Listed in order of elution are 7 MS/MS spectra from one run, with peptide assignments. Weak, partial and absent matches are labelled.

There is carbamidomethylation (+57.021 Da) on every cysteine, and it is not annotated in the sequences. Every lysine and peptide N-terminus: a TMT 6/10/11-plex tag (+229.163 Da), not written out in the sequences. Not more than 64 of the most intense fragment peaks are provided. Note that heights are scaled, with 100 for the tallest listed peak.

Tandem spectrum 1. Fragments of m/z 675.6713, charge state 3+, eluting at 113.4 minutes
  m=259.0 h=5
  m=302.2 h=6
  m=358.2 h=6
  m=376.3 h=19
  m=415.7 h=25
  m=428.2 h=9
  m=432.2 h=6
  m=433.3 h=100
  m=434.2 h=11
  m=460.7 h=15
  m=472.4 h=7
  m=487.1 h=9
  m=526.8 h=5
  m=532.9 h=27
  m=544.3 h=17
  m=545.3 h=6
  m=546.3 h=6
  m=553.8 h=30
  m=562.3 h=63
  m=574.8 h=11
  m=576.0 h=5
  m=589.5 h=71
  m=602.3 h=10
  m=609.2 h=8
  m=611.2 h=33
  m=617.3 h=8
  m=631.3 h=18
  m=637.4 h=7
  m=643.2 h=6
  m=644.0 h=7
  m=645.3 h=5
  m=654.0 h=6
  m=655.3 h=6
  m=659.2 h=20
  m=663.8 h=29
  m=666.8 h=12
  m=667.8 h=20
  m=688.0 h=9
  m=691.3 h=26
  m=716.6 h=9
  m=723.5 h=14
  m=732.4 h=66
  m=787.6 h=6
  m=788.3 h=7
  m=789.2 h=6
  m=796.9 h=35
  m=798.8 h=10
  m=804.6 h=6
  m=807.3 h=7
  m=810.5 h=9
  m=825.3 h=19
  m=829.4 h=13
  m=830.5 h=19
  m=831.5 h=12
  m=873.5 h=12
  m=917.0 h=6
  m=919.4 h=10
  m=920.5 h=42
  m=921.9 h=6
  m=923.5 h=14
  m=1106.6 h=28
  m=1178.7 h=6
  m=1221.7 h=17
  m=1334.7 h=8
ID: DTSCNLWDLQ(+0.98)EGK
How sure: very strong, 99%
Precursor mass error: -0.3 ppm | Source protein: Guanine nucleotide-binding protein (PAPYR_234, A0ABQ8UVT2) | Protein's organism: Paratrimastix pyriformis
Ion assignments:
  m=259.0 h=5 (unknown)
  m=302.2 h=6 (unknown)
  m=358.2 h=6 (y1-H2O)
  m=376.3 h=19 (y1)
  m=415.7 h=25 (unknown)
  m=428.2 h=9 (b2-H2O)
  m=432.2 h=6 (unknown)
  m=433.3 h=100 (y2)
  m=434.2 h=11 (y2 iso1)
  m=460.7 h=15 (b6 2+ or y6 2+)
  m=472.4 h=7 (unknown)
  m=487.1 h=9 (unknown)
  m=526.8 h=5 (unknown)
  m=532.9 h=27 (unknown)
  m=544.3 h=17 (y3-H2O or y7-H2O 2+)
  m=545.3 h=6 (unknown)
  m=546.3 h=6 (unknown)
  m=553.8 h=30 (b7 2+ or y7 2+)
  m=562.3 h=63 (y3)
  m=574.8 h=11 (unknown)
  m=576.0 h=5 (unknown)
  m=589.5 h=71 (unknown)
  m=602.3 h=10 (b8-H2O 2+)
  m=609.2 h=8 (unknown)
  m=611.2 h=33 (b8 2+)
  m=617.3 h=8 (unknown)
  m=631.3 h=18 (unknown)
  m=637.4 h=7 (unknown)
  m=643.2 h=6 (unknown)
  m=644.0 h=7 (unknown)
  m=645.3 h=5 (unknown)
  m=654.0 h=6 (unknown)
  m=655.3 h=6 (unknown)
  m=659.2 h=20 (unknown)
  m=663.8 h=29 (unknown)
  m=666.8 h=12 (y9 2+)
  m=667.8 h=20 (b9 2+)
  m=688.0 h=9 (unknown)
  m=691.3 h=26 (y4)
  m=716.6 h=9 (unknown)
  m=723.5 h=14 (b10-H2O 2+)
  m=732.4 h=66 (b10 2+)
  m=787.6 h=6 (unknown)
  m=788.3 h=7 (unknown)
  m=789.2 h=6 (unknown)
  m=796.9 h=35 (b11 2+)
  m=798.8 h=10 (unknown)
  m=804.6 h=6 (y5)
  m=807.3 h=7 (b5)
  m=810.5 h=9 (unknown)
  m=825.3 h=19 (b12 2+)
  m=829.4 h=13 (unknown)
  m=830.5 h=19 (unknown)
  m=831.5 h=12 (unknown)
  m=873.5 h=12 (unknown)
  m=917.0 h=6 (unknown)
  m=919.4 h=10 (y6)
  m=920.5 h=42 (b6)
  m=921.9 h=6 (unknown)
  m=923.5 h=14 (unknown)
  m=1106.6 h=28 (b7)
  m=1178.7 h=6 (unknown)
  m=1221.7 h=17 (b8)
  m=1334.7 h=8 (b9)

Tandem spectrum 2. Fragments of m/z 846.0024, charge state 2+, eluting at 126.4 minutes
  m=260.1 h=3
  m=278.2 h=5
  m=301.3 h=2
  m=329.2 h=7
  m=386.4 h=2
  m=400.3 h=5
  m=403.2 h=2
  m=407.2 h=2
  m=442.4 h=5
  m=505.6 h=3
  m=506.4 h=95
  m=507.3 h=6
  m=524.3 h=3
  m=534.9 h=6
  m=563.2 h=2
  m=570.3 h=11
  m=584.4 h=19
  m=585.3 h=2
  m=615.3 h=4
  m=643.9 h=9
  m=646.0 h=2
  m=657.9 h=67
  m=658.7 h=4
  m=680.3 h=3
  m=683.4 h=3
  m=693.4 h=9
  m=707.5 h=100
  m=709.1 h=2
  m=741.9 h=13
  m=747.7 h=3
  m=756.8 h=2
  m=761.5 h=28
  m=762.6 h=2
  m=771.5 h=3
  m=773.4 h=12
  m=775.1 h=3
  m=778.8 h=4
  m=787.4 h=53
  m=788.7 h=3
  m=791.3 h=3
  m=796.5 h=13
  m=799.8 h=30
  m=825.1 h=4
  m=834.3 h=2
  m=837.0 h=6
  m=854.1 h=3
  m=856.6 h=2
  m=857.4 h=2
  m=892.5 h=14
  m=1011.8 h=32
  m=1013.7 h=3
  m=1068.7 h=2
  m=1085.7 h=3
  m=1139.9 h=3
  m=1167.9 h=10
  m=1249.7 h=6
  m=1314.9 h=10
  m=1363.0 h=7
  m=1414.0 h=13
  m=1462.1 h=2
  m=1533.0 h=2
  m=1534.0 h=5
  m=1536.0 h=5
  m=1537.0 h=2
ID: VLKPDGVFVCV
How sure: very strong, 99%
Precursor mass error: +0.5 ppm | Source protein: Methyltransferase type 11 domain-containing protein (PAPYR_6439, A0ABQ8UF84) | Protein's organism: Paratrimastix pyriformis
Ion assignments:
  m=260.1 h=3 (y2-H2O)
  m=278.2 h=5 (y2)
  m=301.3 h=2 (a1)
  m=329.2 h=7 (b1)
  m=386.4 h=2 (unknown)
  m=400.3 h=5 (unknown)
  m=403.2 h=2 (unknown)
  m=407.2 h=2 (unknown)
  m=442.4 h=5 (b2)
  m=505.6 h=3 (unknown)
  m=506.4 h=95 (y4-H2O)
  m=507.3 h=6 (unknown)
  m=524.3 h=3 (y4)
  m=534.9 h=6 (unknown)
  m=563.2 h=2 (unknown)
  m=570.3 h=11 (unknown)
  m=584.4 h=19 (b7 2+)
  m=585.3 h=2 (unknown)
  m=615.3 h=4 (unknown)
  m=643.9 h=9 (unknown)
  m=646.0 h=2 (unknown)
  m=657.9 h=67 (b8 2+)
  m=658.7 h=4 (unknown)
  m=680.3 h=3 (unknown)
  m=683.4 h=3 (unknown)
  m=693.4 h=9 (unknown)
  m=707.5 h=100 (b9 2+)
  m=709.1 h=2 (unknown)
  m=741.9 h=13 (unknown)
  m=747.7 h=3 (unknown)
  m=756.8 h=2 (unknown)
  m=761.5 h=28 (unknown)
  m=762.6 h=2 (unknown)
  m=771.5 h=3 (a3)
  m=773.4 h=12 (unknown)
  m=775.1 h=3 (unknown)
  m=778.8 h=4 (unknown)
  m=787.4 h=53 (b10 2+)
  m=788.7 h=3 (unknown)
  m=791.3 h=3 (unknown)
  m=796.5 h=13 (unknown)
  m=799.8 h=30 (b3)
  m=825.1 h=4 (unknown)
  m=834.3 h=2 (unknown)
  m=837.0 h=6 (precursor-H2O 2+)
  m=854.1 h=3 (unknown)
  m=856.6 h=2 (unknown)
  m=857.4 h=2 (unknown)
  m=892.5 h=14 (y8)
  m=1011.8 h=32 (b5)
  m=1013.7 h=3 (unknown)
  m=1068.7 h=2 (b6)
  m=1085.7 h=3 (unknown)
  m=1139.9 h=3 (a7)
  m=1167.9 h=10 (b7)
  m=1249.7 h=6 (y9)
  m=1314.9 h=10 (b8)
  m=1363.0 h=7 (y10)
  m=1414.0 h=13 (b9)
  m=1462.1 h=2 (unknown)
  m=1533.0 h=2 (unknown)
  m=1534.0 h=5 (unknown)
  m=1536.0 h=5 (unknown)
  m=1537.0 h=2 (unknown)

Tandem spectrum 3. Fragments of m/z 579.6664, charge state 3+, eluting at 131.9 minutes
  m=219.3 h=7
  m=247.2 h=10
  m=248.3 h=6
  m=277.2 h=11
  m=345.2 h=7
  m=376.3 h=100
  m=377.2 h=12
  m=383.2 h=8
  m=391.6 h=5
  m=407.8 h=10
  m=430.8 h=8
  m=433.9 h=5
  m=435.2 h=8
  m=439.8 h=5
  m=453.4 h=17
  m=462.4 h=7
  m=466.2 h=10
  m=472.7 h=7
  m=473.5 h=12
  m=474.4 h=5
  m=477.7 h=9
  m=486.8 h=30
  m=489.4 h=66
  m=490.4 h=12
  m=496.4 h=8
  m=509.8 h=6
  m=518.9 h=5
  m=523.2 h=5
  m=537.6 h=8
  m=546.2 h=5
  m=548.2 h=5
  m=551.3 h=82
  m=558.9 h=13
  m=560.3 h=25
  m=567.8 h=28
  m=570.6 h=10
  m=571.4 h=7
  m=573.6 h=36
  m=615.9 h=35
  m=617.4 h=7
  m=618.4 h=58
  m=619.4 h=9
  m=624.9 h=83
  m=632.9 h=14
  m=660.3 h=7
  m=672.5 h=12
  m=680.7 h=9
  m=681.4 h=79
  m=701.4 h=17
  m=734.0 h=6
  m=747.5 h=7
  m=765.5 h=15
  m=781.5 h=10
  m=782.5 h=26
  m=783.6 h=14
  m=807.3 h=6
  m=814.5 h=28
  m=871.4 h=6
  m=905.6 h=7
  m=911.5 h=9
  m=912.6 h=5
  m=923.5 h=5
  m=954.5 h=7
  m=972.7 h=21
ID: ENN(+0.98)LLGTFELK
How sure: weak, 60%
Lower-ranked matches: EN(+0.98)NLLGTFELK (very weak, 35%)
Ion assignments for the first candidate:
  m=219.3 h=7 (unknown)
  m=247.2 h=10 (unknown)
  m=248.3 h=6 (unknown)
  m=277.2 h=11 (unknown)
  m=345.2 h=7 (unknown)
  m=376.3 h=100 (y1)
  m=377.2 h=12 (y1 iso1)
  m=383.2 h=8 (y4 2+)
  m=391.6 h=5 (unknown)
  m=407.8 h=10 (b5 2+)
  m=430.8 h=8 (unknown)
  m=433.9 h=5 (y5 2+)
  m=435.2 h=8 (unknown)
  m=439.8 h=5 (unknown)
  m=453.4 h=17 (y6-H2O 2+)
  m=462.4 h=7 (y6 2+)
  m=466.2 h=10 (unknown)
  m=472.7 h=7 (unknown)
  m=473.5 h=12 (unknown)
  m=474.4 h=5 (unknown)
  m=477.7 h=9 (b7-H2O 2+)
  m=486.8 h=30 (b7 2+)
  m=489.4 h=66 (y2)
  m=490.4 h=12 (y2 iso1)
  m=496.4 h=8 (unknown)
  m=509.8 h=6 (unknown)
  m=518.9 h=5 (y7 2+)
  m=523.2 h=5 (unknown)
  m=537.6 h=8 (unknown)
  m=546.2 h=5 (unknown)
  m=548.2 h=5 (unknown)
  m=551.3 h=82 (b8-H2O 2+)
  m=558.9 h=13 (unknown)
  m=560.3 h=25 (a3 or b8 2+)
  m=567.8 h=28 (unknown)
  m=570.6 h=10 (unknown)
  m=571.4 h=7 (unknown)
  m=573.6 h=36 (precursor-H2O 3+)
  m=615.9 h=35 (b9-H2O 2+)
  m=617.4 h=7 (unknown)
  m=618.4 h=58 (y3)
  m=619.4 h=9 (y3 iso1)
  m=624.9 h=83 (b9 2+)
  m=632.9 h=14 (y9 2+)
  m=660.3 h=7 (unknown)
  m=672.5 h=12 (b10-H2O 2+)
  m=680.7 h=9 (unknown)
  m=681.4 h=79 (b10 2+)
  m=701.4 h=17 (b4)
  m=734.0 h=6 (unknown)
  m=747.5 h=7 (y4-H2O)
  m=765.5 h=15 (y4)
  m=781.5 h=10 (unknown)
  m=782.5 h=26 (unknown)
  m=783.6 h=14 (unknown)
  m=807.3 h=6 (unknown)
  m=814.5 h=28 (b5)
  m=871.4 h=6 (b6)
  m=905.6 h=7 (unknown)
  m=911.5 h=9 (unknown)
  m=912.6 h=5 (unknown)
  m=923.5 h=5 (y6)
  m=954.5 h=7 (b7-H2O)
  m=972.7 h=21 (unknown)

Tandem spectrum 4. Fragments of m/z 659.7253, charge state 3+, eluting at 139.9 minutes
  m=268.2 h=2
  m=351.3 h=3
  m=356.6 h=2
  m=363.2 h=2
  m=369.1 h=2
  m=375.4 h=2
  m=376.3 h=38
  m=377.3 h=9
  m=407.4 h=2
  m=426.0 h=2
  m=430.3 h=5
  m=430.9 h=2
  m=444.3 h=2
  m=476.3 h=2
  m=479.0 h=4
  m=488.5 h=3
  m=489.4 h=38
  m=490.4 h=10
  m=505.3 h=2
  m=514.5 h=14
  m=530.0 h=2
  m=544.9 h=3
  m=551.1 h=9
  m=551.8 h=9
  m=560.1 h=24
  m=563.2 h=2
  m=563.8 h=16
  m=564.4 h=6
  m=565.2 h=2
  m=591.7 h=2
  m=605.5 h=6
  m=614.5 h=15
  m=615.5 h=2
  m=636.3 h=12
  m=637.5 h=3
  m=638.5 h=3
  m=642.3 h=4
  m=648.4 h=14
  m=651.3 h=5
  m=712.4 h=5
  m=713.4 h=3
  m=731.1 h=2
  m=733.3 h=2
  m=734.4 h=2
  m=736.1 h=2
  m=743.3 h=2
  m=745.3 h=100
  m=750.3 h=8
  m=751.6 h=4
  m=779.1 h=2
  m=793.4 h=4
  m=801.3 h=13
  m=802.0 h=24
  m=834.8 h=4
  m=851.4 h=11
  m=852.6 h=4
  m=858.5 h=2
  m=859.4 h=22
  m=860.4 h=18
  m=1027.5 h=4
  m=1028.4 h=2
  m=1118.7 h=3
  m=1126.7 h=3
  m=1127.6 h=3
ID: TLPNGFPAVTNFIK
How sure: very strong, 99%
Precursor mass error: +2.0 ppm | Source protein: Strictosidine synthase (PAPYR_8090, A0ABQ8UBE0) | Protein's organism: Paratrimastix pyriformis
Ion assignments:
  m=268.2 h=2 (unknown)
  m=351.3 h=3 (unknown)
  m=356.6 h=2 (unknown)
  m=363.2 h=2 (unknown)
  m=369.1 h=2 (unknown)
  m=375.4 h=2 (unknown)
  m=376.3 h=38 (y1)
  m=377.3 h=9 (y1 iso1)
  m=407.4 h=2 (unknown)
  m=426.0 h=2 (unknown)
  m=430.3 h=5 (unknown)
  m=430.9 h=2 (unknown)
  m=444.3 h=2 (b2)
  m=476.3 h=2 (unknown)
  m=479.0 h=4 (unknown)
  m=488.5 h=3 (unknown)
  m=489.4 h=38 (y2)
  m=490.4 h=10 (y2 iso1)
  m=505.3 h=2 (unknown)
  m=514.5 h=14 (b8 2+)
  m=530.0 h=2 (unknown)
  m=544.9 h=3 (unknown)
  m=551.1 h=9 (y8-H2O 2+ or y8-NH3 2+)
  m=551.8 h=9 (unknown)
  m=560.1 h=24 (y8 2+)
  m=563.2 h=2 (unknown)
  m=563.8 h=16 (b9 2+)
  m=564.4 h=6 (unknown)
  m=565.2 h=2 (unknown)
  m=591.7 h=2 (unknown)
  m=605.5 h=6 (unknown)
  m=614.5 h=15 (b10 2+)
  m=615.5 h=2 (unknown)
  m=636.3 h=12 (y3)
  m=637.5 h=3 (y3 iso1)
  m=638.5 h=3 (unknown)
  m=642.3 h=4 (unknown)
  m=648.4 h=14 (unknown)
  m=651.3 h=5 (unknown)
  m=712.4 h=5 (b5)
  m=713.4 h=3 (b5 iso1)
  m=731.1 h=2 (unknown)
  m=733.3 h=2 (y4-NH3)
  m=734.4 h=2 (unknown)
  m=736.1 h=2 (unknown)
  m=743.3 h=2 (unknown)
  m=745.3 h=100 (b12 2+)
  m=750.3 h=8 (y4)
  m=751.6 h=4 (unknown)
  m=779.1 h=2 (unknown)
  m=793.4 h=4 (unknown)
  m=801.3 h=13 (b13 2+)
  m=802.0 h=24 (unknown)
  m=834.8 h=4 (unknown)
  m=851.4 h=11 (y5)
  m=852.6 h=4 (y5 iso1)
  m=858.5 h=2 (unknown)
  m=859.4 h=22 (b6)
  m=860.4 h=18 (unknown)
  m=1027.5 h=4 (b8)
  m=1028.4 h=2 (b8 iso1)
  m=1118.7 h=3 (y8)
  m=1126.7 h=3 (b9)
  m=1127.6 h=3 (unknown)

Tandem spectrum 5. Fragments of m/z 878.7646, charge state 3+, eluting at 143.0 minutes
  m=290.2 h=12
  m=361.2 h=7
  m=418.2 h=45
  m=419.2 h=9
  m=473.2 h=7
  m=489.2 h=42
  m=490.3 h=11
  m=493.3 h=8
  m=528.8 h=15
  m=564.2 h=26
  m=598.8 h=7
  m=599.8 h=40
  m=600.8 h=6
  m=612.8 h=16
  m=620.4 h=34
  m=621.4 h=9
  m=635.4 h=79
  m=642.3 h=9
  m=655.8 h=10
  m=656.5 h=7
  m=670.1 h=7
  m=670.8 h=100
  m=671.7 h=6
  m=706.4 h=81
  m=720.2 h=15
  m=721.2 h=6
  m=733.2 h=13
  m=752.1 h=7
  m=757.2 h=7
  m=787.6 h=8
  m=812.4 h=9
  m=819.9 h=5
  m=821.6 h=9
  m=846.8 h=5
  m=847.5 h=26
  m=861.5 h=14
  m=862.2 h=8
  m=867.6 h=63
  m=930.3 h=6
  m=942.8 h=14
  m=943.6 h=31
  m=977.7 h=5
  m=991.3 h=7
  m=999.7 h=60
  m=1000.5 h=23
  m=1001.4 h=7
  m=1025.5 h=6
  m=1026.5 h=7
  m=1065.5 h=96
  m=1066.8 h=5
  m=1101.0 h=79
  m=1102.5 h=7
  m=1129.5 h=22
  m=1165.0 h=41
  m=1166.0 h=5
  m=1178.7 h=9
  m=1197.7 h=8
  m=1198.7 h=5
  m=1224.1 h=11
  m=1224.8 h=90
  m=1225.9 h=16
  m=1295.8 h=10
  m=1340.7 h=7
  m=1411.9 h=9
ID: GLEIDPDLDIEDSNEIM(+15.99)AGADR with an M+1 precursor
How sure: moderate, 70%
Ion assignments:
  m=290.2 h=12 (y2)
  m=361.2 h=7 (y3)
  m=418.2 h=45 (y4)
  m=419.2 h=9 (y4 iso1)
  m=473.2 h=7 (unknown)
  m=489.2 h=42 (y5)
  m=490.3 h=11 (y5 iso1)
  m=493.3 h=8 (unknown)
  m=528.8 h=15 (unknown)
  m=564.2 h=26 (unknown)
  m=598.8 h=7 (unknown)
  m=599.8 h=40 (unknown)
  m=600.8 h=6 (unknown)
  m=612.8 h=16 (unknown)
  m=620.4 h=34 (unknown)
  m=621.4 h=9 (unknown)
  m=635.4 h=79 (unknown)
  m=642.3 h=9 (b4)
  m=655.8 h=10 (b10 2+)
  m=656.5 h=7 (unknown)
  m=670.1 h=7 (unknown)
  m=670.8 h=100 (unknown)
  m=671.7 h=6 (unknown)
  m=706.4 h=81 (unknown)
  m=720.2 h=15 (b11 2+)
  m=721.2 h=6 (unknown)
  m=733.2 h=13 (unknown)
  m=752.1 h=7 (unknown)
  m=757.2 h=7 (unknown)
  m=787.6 h=8 (unknown)
  m=812.4 h=9 (b13-H2O 2+)
  m=819.9 h=5 (unknown)
  m=821.6 h=9 (b13 2+)
  m=846.8 h=5 (unknown)
  m=847.5 h=26 (unknown)
  m=861.5 h=14 (y8-NH3)
  m=862.2 h=8 (unknown)
  m=867.6 h=63 (unknown)
  m=930.3 h=6 (unknown)
  m=942.8 h=14 (b15 2+)
  m=943.6 h=31 (unknown)
  m=977.7 h=5 (unknown)
  m=991.3 h=7 (unknown)
  m=999.7 h=60 (b16 2+)
  m=1000.5 h=23 (unknown)
  m=1001.4 h=7 (unknown)
  m=1025.5 h=6 (unknown)
  m=1026.5 h=7 (unknown)
  m=1065.5 h=96 (unknown)
  m=1066.8 h=5 (unknown)
  m=1101.0 h=79 (unknown)
  m=1102.5 h=7 (unknown)
  m=1129.5 h=22 (unknown)
  m=1165.0 h=41 (unknown)
  m=1166.0 h=5 (unknown)
  m=1178.7 h=9 (unknown)
  m=1197.7 h=8 (b9)
  m=1198.7 h=5 (b9 iso1)
  m=1224.1 h=11 (unknown)
  m=1224.8 h=90 (unknown)
  m=1225.9 h=16 (unknown)
  m=1295.8 h=10 (unknown)
  m=1340.7 h=7 (unknown)
  m=1411.9 h=9 (unknown)

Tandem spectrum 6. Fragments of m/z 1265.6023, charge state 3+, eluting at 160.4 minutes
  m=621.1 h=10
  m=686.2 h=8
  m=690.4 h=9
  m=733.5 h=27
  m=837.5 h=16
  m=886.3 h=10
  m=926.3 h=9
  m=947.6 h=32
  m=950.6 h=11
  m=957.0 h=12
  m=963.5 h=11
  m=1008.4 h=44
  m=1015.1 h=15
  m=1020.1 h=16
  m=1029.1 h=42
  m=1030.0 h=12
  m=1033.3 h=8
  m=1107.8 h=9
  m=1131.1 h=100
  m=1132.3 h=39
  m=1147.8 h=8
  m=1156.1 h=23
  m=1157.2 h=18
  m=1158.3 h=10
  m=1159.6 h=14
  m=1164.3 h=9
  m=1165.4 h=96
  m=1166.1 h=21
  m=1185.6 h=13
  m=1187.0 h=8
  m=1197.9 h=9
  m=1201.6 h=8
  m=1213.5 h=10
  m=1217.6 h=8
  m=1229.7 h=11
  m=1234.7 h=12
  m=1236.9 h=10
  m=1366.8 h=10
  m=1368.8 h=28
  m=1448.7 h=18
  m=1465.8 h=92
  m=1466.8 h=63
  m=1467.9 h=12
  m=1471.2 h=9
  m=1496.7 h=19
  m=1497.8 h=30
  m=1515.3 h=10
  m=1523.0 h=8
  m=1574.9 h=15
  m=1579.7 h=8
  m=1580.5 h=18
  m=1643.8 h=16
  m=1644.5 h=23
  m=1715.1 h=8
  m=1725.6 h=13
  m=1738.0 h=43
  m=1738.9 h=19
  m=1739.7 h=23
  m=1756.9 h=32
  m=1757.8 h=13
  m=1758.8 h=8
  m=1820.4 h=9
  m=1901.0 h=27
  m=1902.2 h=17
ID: DLYSEGNPFEDFIHYGTNPPLYENTSEFLR with an M+1 precursor
How sure: strong, 90%
Source protein: Methyltransferase type 12 (PAPYR_4946, A0ABQ8UIU3) | Protein's organism: Paratrimastix pyriformis
Ion assignments:
  m=621.1 h=10 (unknown)
  m=686.2 h=8 (unknown)
  m=690.4 h=9 (b4-H2O)
  m=733.5 h=27 (y12 2+)
  m=837.5 h=16 (b5)
  m=886.3 h=10 (unknown)
  m=926.3 h=9 (unknown)
  m=947.6 h=32 (b14 2+)
  m=950.6 h=11 (unknown)
  m=957.0 h=12 (unknown)
  m=963.5 h=11 (unknown)
  m=1008.4 h=44 (b7)
  m=1015.1 h=15 (unknown)
  m=1020.1 h=16 (unknown)
  m=1029.1 h=42 (b15 2+)
  m=1030.0 h=12 (unknown)
  m=1033.3 h=8 (unknown)
  m=1107.8 h=9 (unknown)
  m=1131.1 h=100 (unknown)
  m=1132.3 h=39 (unknown)
  m=1147.8 h=8 (unknown)
  m=1156.1 h=23 (b18-H2O 2+)
  m=1157.2 h=18 (unknown)
  m=1158.3 h=10 (unknown)
  m=1159.6 h=14 (unknown)
  m=1164.3 h=9 (unknown)
  m=1165.4 h=96 (b18 2+)
  m=1166.1 h=21 (unknown)
  m=1185.6 h=13 (unknown)
  m=1187.0 h=8 (unknown)
  m=1197.9 h=9 (unknown)
  m=1201.6 h=8 (unknown)
  m=1213.5 h=10 (b19 2+)
  m=1217.6 h=8 (unknown)
  m=1229.7 h=11 (unknown)
  m=1234.7 h=12 (b9-H2O)
  m=1236.9 h=10 (unknown)
  m=1366.8 h=10 (unknown)
  m=1368.8 h=28 (y11)
  m=1448.7 h=18 (y12-NH3)
  m=1465.8 h=92 (y12)
  m=1466.8 h=63 (y12 iso1)
  m=1467.9 h=12 (unknown)
  m=1471.2 h=9 (unknown)
  m=1496.7 h=19 (b11)
  m=1497.8 h=30 (unknown)
  m=1515.3 h=10 (unknown)
  m=1523.0 h=8 (unknown)
  m=1574.9 h=15 (unknown)
  m=1579.7 h=8 (y13)
  m=1580.5 h=18 (unknown)
  m=1643.8 h=16 (b12)
  m=1644.5 h=23 (unknown)
  m=1715.1 h=8 (unknown)
  m=1725.6 h=13 (y29 2+)
  m=1738.0 h=43 (y15)
  m=1738.9 h=19 (unknown)
  m=1739.7 h=23 (unknown)
  m=1756.9 h=32 (b13)
  m=1757.8 h=13 (b13 iso1)
  m=1758.8 h=8 (unknown)
  m=1820.4 h=9 (unknown)
  m=1901.0 h=27 (y16)
  m=1902.2 h=17 (y16 iso1)

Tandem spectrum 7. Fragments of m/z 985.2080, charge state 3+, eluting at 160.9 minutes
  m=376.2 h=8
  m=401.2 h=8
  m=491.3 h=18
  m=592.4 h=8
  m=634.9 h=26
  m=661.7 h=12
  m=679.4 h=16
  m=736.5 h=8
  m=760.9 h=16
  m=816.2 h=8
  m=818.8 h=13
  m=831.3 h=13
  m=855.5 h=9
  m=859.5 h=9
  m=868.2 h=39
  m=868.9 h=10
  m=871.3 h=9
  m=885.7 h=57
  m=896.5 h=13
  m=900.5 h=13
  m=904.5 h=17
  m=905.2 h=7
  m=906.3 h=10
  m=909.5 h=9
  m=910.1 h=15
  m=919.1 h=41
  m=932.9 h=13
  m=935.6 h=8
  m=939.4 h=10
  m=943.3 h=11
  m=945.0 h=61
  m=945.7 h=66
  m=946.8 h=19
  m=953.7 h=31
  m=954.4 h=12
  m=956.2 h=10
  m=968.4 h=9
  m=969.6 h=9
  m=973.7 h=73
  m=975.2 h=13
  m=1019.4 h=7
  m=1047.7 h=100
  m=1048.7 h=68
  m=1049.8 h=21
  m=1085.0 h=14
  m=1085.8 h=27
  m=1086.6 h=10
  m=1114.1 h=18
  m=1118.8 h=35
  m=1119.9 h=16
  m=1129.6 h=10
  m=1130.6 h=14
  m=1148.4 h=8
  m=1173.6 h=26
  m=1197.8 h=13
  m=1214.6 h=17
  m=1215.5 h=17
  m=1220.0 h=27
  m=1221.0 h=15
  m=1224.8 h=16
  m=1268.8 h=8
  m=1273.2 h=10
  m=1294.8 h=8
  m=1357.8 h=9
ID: AVGTATTGPSTIAYDVTAPTLSTFLLR
How sure: strong, 90%
Precursor mass error: +0.4 ppm | Source protein: Outer membrane protein (PAPYR_5865, A0ABQ8UGU1) | Protein's organism: Paratrimastix pyriformis
Ion assignments:
  m=376.2 h=8 (unknown)
  m=401.2 h=8 (y3)
  m=491.3 h=18 (unknown)
  m=592.4 h=8 (unknown)
  m=634.9 h=26 (unknown)
  m=661.7 h=12 (unknown)
  m=679.4 h=16 (b13 2+)
  m=736.5 h=8 (y6)
  m=760.9 h=16 (b14 2+)
  m=816.2 h=8 (unknown)
  m=818.8 h=13 (b15 2+)
  m=831.3 h=13 (unknown)
  m=855.5 h=9 (unknown)
  m=859.5 h=9 (unknown)
  m=868.2 h=39 (b16 2+)
  m=868.9 h=10 (unknown)
  m=871.3 h=9 (unknown)
  m=885.7 h=57 (unknown)
  m=896.5 h=13 (unknown)
  m=900.5 h=13 (unknown)
  m=904.5 h=17 (unknown)
  m=905.2 h=7 (unknown)
  m=906.3 h=10 (unknown)
  m=909.5 h=9 (b17-H2O 2+)
  m=910.1 h=15 (unknown)
  m=919.1 h=41 (unknown)
  m=932.9 h=13 (unknown)
  m=935.6 h=8 (unknown)
  m=939.4 h=10 (unknown)
  m=943.3 h=11 (unknown)
  m=945.0 h=61 (b18-H2O 2+)
  m=945.7 h=66 (unknown)
  m=946.8 h=19 (unknown)
  m=953.7 h=31 (b18 2+)
  m=954.4 h=12 (unknown)
  m=956.2 h=10 (unknown)
  m=968.4 h=9 (unknown)
  m=969.6 h=9 (unknown)
  m=973.7 h=73 (unknown)
  m=975.2 h=13 (unknown)
  m=1019.4 h=7 (unknown)
  m=1047.7 h=100 (y9)
  m=1048.7 h=68 (y9 iso1)
  m=1049.8 h=21 (unknown)
  m=1085.0 h=14 (unknown)
  m=1085.8 h=27 (unknown)
  m=1086.6 h=10 (unknown)
  m=1114.1 h=18 (unknown)
  m=1118.8 h=35 (y10)
  m=1119.9 h=16 (y10 iso1)
  m=1129.6 h=10 (unknown)
  m=1130.6 h=14 (unknown)
  m=1148.4 h=8 (unknown)
  m=1173.6 h=26 (b11)
  m=1197.8 h=13 (unknown)
  m=1214.6 h=17 (unknown)
  m=1215.5 h=17 (unknown)
  m=1220.0 h=27 (y11)
  m=1221.0 h=15 (y11 iso1)
  m=1224.8 h=16 (unknown)
  m=1268.8 h=8 (unknown)
  m=1273.2 h=10 (unknown)
  m=1294.8 h=8 (unknown)
  m=1357.8 h=9 (b13)

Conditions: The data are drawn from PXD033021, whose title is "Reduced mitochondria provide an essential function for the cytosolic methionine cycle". The biological source of the sample is Paratrimastix pyriformis. Recorded for this sample: material: cells; tmt channels: differential centrifugation subcellular fractions (LOPIT). The peptides come from proteins digested with trypsin. Setup: Orbitrap Fusion, CID. The fragment scans are low resolution (about ±0.5 m/z).